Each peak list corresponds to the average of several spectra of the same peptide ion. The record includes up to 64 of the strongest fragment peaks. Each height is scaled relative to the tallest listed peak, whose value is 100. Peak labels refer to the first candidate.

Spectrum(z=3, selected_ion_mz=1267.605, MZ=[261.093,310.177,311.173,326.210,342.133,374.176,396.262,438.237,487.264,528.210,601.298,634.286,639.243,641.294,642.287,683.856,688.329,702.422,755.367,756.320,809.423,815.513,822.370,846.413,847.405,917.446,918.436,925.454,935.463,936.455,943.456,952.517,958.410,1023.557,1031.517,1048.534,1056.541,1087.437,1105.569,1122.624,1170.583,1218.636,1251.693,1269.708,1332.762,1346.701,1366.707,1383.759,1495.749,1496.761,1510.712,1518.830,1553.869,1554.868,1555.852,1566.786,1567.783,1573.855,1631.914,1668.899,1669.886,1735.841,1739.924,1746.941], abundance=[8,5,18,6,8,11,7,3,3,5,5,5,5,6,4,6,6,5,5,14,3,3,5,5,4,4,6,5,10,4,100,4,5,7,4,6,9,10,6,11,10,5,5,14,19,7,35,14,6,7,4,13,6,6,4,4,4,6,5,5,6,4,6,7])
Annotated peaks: 310.177 -> y2, 438.237 -> y3, 601.298 -> y4, 688.329 -> y5, 943.456 -> y8, 1056.541 -> y9, 1170.583 -> y10, 1366.707 -> y12, 683.856 -> y12(2+), 822.370 -> b8, 1048.534 -> b10, 1218.636 -> b12, 1346.701 -> b13, 925.454 -> y8-H2O, 917.446 -> b9-H2O, 1031.517 -> b10-NH3, 311.173 -> internal PVN, 342.133 -> internal PED, 528.210 -> internal PEDW, 634.286 -> internal PGTSYQ, 641.294 -> internal PEDWL, 756.320 -> internal PEDWLD, 642.287 -> internal PEDWL+i
Putative peptide: YIADSNSALLGLQPEDWLDM[Oxidation]ADPVNIPGTSYQYK - medium; alternatively YIADSNSALLGLQPEDW[Oxidation]LDMADPVNIPGTSYQYK - very low

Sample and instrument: The sample was obtained from Escherichia coli. Method used for fragmentation: HCD.